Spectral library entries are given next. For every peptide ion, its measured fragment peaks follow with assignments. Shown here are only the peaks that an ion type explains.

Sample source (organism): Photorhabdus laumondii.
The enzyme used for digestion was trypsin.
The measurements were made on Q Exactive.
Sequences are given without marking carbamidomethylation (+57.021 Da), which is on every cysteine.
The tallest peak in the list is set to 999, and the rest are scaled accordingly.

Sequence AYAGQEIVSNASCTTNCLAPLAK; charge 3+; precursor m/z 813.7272
183.149	43	internal PL-CO
186.087	57	internal GQ
200.140	30	y2-H2O
202.082	73	internal SN
207.113	291	a2
211.144	54	internal PL
218.150	216	y2
235.108	267	b2
248.070	28	internal SC
257.125	64	internal AGQ
258.107	31	internal QE
273.120	60	internal SNA
275.081	29	internal NC
282.181	95	internal LAP
306.145	93	b3
315.130	67	internal GQE
331.234	43	y3
360.150	26	internal SNAS
363.167	29	b4
372.190	34	internal VSNA
386.167	75	internal AGQE
410.276	28	y4-H2O
420.189	32	internal YAGQ
428.287	999	y4
474.199	28	b5-NH3
491.226	60	b5
499.324	284	y5
603.241	40	b6-NH3
612.409	141	y6
620.268	151	b6
705.363	41	a7
716.332	48	b7-NH3
733.353	167	b7
772.440	168	y7
815.401	31	b8-NH3
832.421	141	b8
886.483	209	y8
901.449	27	b9-H2O
919.456	33	b9
970.509	25	y9-NH3
987.532	178	y9
1015.492	29	b10-H2O
1033.499	45	b10
1088.578	182	y10
1104.534	74	b11
1248.610	112	y11
1335.643	107	y12
Reliability: confident, 99%